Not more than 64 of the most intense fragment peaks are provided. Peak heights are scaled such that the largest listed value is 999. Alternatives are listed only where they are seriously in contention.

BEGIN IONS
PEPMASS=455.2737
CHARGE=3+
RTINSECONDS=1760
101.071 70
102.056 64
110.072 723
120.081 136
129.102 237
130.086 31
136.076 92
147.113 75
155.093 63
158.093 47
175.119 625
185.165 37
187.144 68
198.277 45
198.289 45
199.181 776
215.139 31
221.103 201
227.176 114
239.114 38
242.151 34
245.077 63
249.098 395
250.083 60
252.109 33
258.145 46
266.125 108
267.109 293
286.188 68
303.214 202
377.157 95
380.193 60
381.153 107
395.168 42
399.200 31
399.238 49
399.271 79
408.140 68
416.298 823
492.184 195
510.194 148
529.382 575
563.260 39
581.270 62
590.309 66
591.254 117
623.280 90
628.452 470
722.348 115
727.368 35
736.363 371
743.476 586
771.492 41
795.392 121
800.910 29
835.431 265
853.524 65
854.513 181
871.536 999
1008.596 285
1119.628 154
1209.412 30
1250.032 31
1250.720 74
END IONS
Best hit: LIEHQDVIIKR (near certain)
PTMs: none
Formula: C61H106N18O17
Calculated monoisotopic mass: 1362.7983 Da
Precursor mass error: +0.7 ppm
Share of listed intensity explained: 79%
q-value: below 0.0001
Measured neutral mass: 1362.799 Da
Order not fixed by the main ion series: none
Marked peaks: 871.536 [y7]; 416.298 [y3]; 199.181 [a2]; 110.072 [imm H]; 175.119 [y1]; 743.476 [y6]; 529.382 [y4]; 628.452 [y5]; 249.098 [int. EH-H2O]; 736.363 [b6]; 267.109 [int. EH]; 1008.596 [y8]; 835.431 [b7]; 303.214 [y2]; 854.513 [y7-NH3]; 1119.628 [y9-H2O]; 510.194 [int. EHQD]; 227.176 [b2]; 266.125 [int. HQ]; 381.153 [int. HQD]; 377.157 [int. EHQ-H2O]; 399.271 [y3-NH3]; 1250.720 [y10]; 101.071 [imm Q]; 286.188 [y2-NH3]; 853.524 [y7-H2O]; 102.056 [imm E]; 380.193 [int. IEH]; 158.093 [y1-NH3]; 395.168 [int. EHQ]; 239.114 [int. EH-CO]

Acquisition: The sample comes from Schistosoma mansoni. The sample: material: esophageal fragment; time: adult, 45 days after mouse infection. Digestion protease: trypsin.